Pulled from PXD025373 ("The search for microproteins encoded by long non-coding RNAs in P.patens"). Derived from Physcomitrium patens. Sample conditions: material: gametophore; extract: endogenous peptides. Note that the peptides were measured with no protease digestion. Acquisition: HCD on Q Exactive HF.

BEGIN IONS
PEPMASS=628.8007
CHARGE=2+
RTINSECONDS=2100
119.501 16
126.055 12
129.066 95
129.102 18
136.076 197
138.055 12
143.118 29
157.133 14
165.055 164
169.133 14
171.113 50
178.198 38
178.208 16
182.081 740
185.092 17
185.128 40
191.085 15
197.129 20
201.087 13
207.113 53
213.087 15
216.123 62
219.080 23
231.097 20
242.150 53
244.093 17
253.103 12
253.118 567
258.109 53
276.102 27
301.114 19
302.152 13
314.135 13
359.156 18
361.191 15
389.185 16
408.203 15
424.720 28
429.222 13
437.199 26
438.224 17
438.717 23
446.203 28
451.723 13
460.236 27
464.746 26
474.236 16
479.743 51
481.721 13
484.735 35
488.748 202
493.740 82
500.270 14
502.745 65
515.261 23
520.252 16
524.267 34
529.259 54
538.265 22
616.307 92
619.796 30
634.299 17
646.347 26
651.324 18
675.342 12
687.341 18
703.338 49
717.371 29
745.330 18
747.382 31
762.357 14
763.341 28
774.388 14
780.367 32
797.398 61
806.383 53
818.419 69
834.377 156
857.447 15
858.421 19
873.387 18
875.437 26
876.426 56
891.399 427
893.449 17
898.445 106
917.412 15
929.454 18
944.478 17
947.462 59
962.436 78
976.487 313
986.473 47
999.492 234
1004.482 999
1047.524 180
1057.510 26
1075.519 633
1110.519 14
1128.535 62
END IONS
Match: GAETTRSMGLAY
Conf.: firm
Monoisotopic mass: 1255.5867 Da
Matched intensity: 78%
Bonds covered: 10 of 11
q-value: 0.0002
From protein: Photosystem I iron-sulfur center (psaC, Q6YXQ2)
Protein positions: 70-81
Measured neutral mass: 1255.587 Da
Order not shown by the fragments: G1-A2
Fragment annotation: 129.066 b2; 136.076 imm. Y; 143.118 internal GL-CO; 157.133 internal LA-CO; 171.113 internal GL; 182.081 y1; 185.128 internal LA; 191.085 internal SM-CO; 201.087 internal AE; 213.087 internal ET-H2O; 219.080 internal SM; 231.097 internal ET; 242.150 internal GLA; 253.118 y2; 258.109 b3; 276.102 internal SMG; 302.152 internal MGL; 359.156 b4; 389.185 internal SMGL; 437.199 b9-H2O++; 446.203 b9++; 493.740 b10-H2O++; 502.745 b10++; 529.259 b11-H2O++; 538.265 b11++; 616.307 b6; 619.796 prec-H2O++; 675.342 a7; 703.338 b7; 780.367 y7-NH3; 797.398 y7; 806.383 a8; 834.377 b8; 873.387 b9-H2O; 891.399 b9; 898.445 y8; 976.487 a10; 986.473 b10-H2O; 999.492 y9; 1004.482 b10; 1047.524 a11; 1057.510 b11-H2O; 1075.519 b11; 1110.519 y10-H2O; 1128.535 y10